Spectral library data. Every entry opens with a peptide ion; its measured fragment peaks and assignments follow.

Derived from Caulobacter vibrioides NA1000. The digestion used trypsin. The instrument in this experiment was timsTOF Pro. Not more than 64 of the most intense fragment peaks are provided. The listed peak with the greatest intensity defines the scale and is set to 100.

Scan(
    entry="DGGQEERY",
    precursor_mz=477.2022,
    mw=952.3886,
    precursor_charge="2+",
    ions=[(212.06,3,"b3-H2O"),(229.09,3),(229.10,2),(241.08,3),(247.10,5),(286.15,2,"ER internal"),(296.09,2),(304.16,6),(321.15,8,"y2-NH3"),(337.12,2),(338.18,19,"y2"),(340.12,2,"b4-H2O"),(358.14,2,"b4"),(362.67,2,"y5^2"),(365.14,2),(380.16,2),(406.13,2),(415.19,3,"EER internal"),(419.16,2),(433.20,12),(442.18,2),(449.22,5,"y3-H2O"),(459.69,2),(467.23,52,"y3"),(508.22,5),(526.22,8),(543.23,5),(543.26,3,"QEER internal"),(560.26,6),(561.23,2),(578.26,11,"y4-H2O"),(580.25,2),(583.24,2),(583.25,2),(596.27,100,"y4"),(600.26,2),(606.25,3),(618.29,3),(657.29,3),(671.29,2),(685.29,2),(689.29,10),(706.31,13,"y5-H2O"),(707.30,40,"y5-NH3"),(724.33,24,"y5"),(724.33,3),(746.30,8),(746.31,3),(747.29,3),(764.32,15,"y6-NH3"),(772.32,3,"b7"),(781.35,33,"y6"),(820.34,4),(821.34,5,"y7-NH3"),(830.33,2),(831.33,2),(831.35,5),(838.37,10,"y7"),(848.36,17),(854.32,2),(858.34,2),(883.34,3),(900.33,4),(953.41,2)]
)
Posterior probability: 99%

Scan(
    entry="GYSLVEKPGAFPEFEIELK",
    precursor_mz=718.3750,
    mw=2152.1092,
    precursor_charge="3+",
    ions=[(208.15,4),(240.13,5),(260.19,6,"y2"),(290.11,7,"b3-H2O"),(300.19,4,"SLV internal"),(308.12,13,"b3"),(335.18,3),(345.19,4),(354.22,4,"KPGA internal"),(362.17,5),(370.20,3),(374.17,6,"FPE internal"),(393.22,6,"a4"),(403.19,10,"b4-H2O"),(421.20,4,"b4"),(422.21,5),(429.24,3,"SLVE internal"),(457.24,3,"b9-H2O^2"),(468.25,3),(501.26,3),(501.28,13),(502.33,5,"y4"),(503.23,3),(520.27,6,"b5"),(541.26,4),(552.29,4),(557.31,3),(561.30,3),(561.81,3),(566.29,3,"b11-H2O^2"),(576.31,4,"y9^2"),(579.64,3),(582.33,4),(630.33,7),(639.02,4),(645.68,4),(649.01,3),(652.00,3),(689.86,4),(707.86,3),(712.38,17,"precursor-H2O^3"),(729.39,7),(745.35,7),(752.89,3,"b14-H2O^2"),(753.41,13),(778.43,12,"y6"),(782.44,4),(849.45,4),(868.96,6),(905.45,3),(907.48,9,"y7"),(1001.52,6),(1002.52,15,"b10"),(1004.53,100,"y8"),(1015.03,3),(1149.60,7,"b11"),(1259.62,9),(1376.71,12,"y12"),(1379.73,3),(1633.85,22,"y14"),(1732.91,44,"y15"),(1845.99,28,"y16"),(1933.04,56,"y17"),(2137.12,15)]
)
Posterior probability: 99%